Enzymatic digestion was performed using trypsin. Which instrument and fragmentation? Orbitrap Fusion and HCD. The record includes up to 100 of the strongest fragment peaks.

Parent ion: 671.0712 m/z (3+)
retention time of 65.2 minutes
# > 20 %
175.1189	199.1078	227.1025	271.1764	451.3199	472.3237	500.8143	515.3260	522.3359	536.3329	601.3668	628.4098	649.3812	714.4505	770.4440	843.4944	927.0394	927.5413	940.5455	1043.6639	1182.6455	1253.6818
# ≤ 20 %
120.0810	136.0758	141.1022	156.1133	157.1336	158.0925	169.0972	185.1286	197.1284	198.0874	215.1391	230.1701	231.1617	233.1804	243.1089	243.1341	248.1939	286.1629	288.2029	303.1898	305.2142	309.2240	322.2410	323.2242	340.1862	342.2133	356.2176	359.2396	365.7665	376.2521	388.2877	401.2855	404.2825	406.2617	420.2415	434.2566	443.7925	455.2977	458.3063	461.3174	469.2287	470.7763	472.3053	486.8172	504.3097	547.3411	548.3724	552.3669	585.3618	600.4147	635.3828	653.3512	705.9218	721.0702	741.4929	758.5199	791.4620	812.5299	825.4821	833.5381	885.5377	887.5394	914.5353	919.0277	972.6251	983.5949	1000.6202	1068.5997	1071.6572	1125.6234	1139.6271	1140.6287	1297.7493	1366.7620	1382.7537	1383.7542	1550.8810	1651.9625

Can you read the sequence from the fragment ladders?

A neutral mass of 2010.192 Da follows from the precursor at m/z 671.0712 with charge 3+.

y series (read from the C-terminus; start 19.018, water plus a proton):
y1 175.1189: +156.1011 = R
y2 288.2029: +113.0840 = L/I
y3 359.2396: +71.0367 = A
y4 472.3237: +113.0841 = L/I
y5 601.3668: +129.0431 = E
y6 714.4505: +113.0837 = L/I
y7 843.4944: +129.0439 = E
y8 940.5455: +97.0511 = P
y(n) 1068.5997: +128.0542 = a gap that could be Q, or A + G
y(n) 1125.6234: +57.0237 = G
y(n) 1182.6455: +57.0221 = G
y(n) 1253.6818: +71.0363 = A
y(n) 1366.7620: +113.0802 = L/I
y(n) 1550.8810: +184.1190 = a gap that could be A + L/I
Last y ion to whole peptide (MH+): 460.32 = R with the terminal +304.21

b series read N-terminus first; origin at a proton (1.007):
b1 461.3174: +460.3101 = R with the terminal +304.21
b(n) 758.5199: +297.2025 = an unresolved gap
b(n) 1000.6202: +242.1003 = a gap that could be N + Q
b(n) 1071.6572: +71.0370 = A
b(n) 1297.7493: +226.0921 = a gap that could be E + P

Given the precursor mass, the b ion at 1000.6202 and the y ion at 1068.5997 break bonds that are 57.01 apart: G

The steps fix [+304.2071]-R<184.1190>LAGGGAPELELALR, where a mass stands for residues that they leave open. Each L may be isoleucine.

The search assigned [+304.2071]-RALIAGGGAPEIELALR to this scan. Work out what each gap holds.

AL accounts for the 184.1190 gap (calc. 184.121).
Calculated mass 2010.191 Da; observed 2010.192 Da.

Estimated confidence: very high, 99%
Annotation: 175.1189 is y1 | 940.5455 is y8 | 227.1025 is int PE | 714.4505 is y6 | 472.3237 is y4 | 1043.6639 is a9 | 649.3812 is b11²⁺ | 628.4098 is b3-NH3 | 500.8143 is b8²⁺ | 199.1078 is int PE-CO | 536.3329 is b9²⁺ | 515.3260 is b2-NH3 | 601.3668 is y5 | 843.4944 is y7 | 1182.6455 is y12 | 1253.6818 is y13 | 770.4440 is b13²⁺ | 271.1764 is y2-NH3 | 305.2142 is tag ion | 340.1862 is int PEI | 158.0925 is y1-NH3 | 1071.6572 is b9 | 469.2287 is int PEIE | 1000.6202 is b8 | 323.2242 is b3²⁺ | 157.1336 is int AL-CO | 243.1341 is int EI | 359.2396 is y3 | 288.2029 is y2 | 185.1286 is int AL | 741.4929 is b4-NH3 | 705.9218 is b12²⁺ | 1068.5997 is y10 | 1125.6234 is y11 | 1366.7620 is y14 | 342.2133 is y3-NH3 | 169.0972 is int AP | 470.7763 is y8²⁺ | 141.1022 is int AP-CO | 758.5199 is b4 | 972.6251 is a8 | 1297.7493 is b11 | 243.1089 is int AGGG | 443.7925 is b6²⁺ | 983.5949 is b8-NH3 | 825.4821 is y7-H2O | 231.1617 is b1²⁺ | 653.3512 is int PEIELA | 1550.8810 is y16 | 461.3174 is b1 | 215.1391 is int EI-CO | 812.5299 is b5-NH3 | 472.3053 is b7²⁺ | 356.2176 is int IEL | 455.2977 is y4-NH3